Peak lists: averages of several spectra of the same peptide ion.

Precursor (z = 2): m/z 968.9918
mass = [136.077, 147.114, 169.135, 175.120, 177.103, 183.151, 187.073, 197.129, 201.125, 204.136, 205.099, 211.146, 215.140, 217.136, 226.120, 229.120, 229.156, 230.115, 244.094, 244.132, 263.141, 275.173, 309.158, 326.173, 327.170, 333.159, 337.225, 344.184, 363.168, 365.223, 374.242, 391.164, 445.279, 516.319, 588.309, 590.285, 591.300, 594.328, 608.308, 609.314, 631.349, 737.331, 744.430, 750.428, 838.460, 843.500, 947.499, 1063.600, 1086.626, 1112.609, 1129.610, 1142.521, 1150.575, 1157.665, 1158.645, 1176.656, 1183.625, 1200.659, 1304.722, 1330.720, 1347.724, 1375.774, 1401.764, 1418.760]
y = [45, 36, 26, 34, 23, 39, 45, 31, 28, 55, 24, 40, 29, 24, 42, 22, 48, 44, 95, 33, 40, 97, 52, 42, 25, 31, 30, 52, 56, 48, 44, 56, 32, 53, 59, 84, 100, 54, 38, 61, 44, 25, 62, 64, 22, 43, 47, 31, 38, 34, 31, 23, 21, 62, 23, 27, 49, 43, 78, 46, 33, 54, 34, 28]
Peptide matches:
1. DAGFQAFADK(carb)VLDAAVAGK, probability 0.99
Modifications: carbamylation on K10
Molecular formula: C86H133N23O28
Theoretical neutral mass: 1935.9690 Da
Matched intensity: 38%
Source protein: Elongation factor Ts (tsf, P0A6P1)
Protein positions: 86-104
Fragment matches:
* 147.11 = y(1)
* 187.07 = b(2)
* 204.14 = y(2)
* 244.09 = b(3)
* 275.17 = y(3)
* 333.16 = int GFQ
* 363.17 = a(4)
* 374.24 = y(4)
* 391.16 = b(4)
* 445.28 = y(5)
* 516.32 = y(6)
* 631.35 = y(7)
* 737.33 = b(7)
* 744.43 = y(8)
* 838.46 = y(16)-H2O(2+)
* 843.50 = y(9)
* 1112.61 = y(11)-NH3
* 1183.63 = y(12)-NH3
* 1200.66 = y(12)
* 1330.72 = y(13)-NH3
* 1347.72 = y(13)
* 1401.76 = y(14)-NH3
* 1418.76 = y(14)

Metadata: The sample originates from Escherichia coli. MS/MS fragmentation: HCD.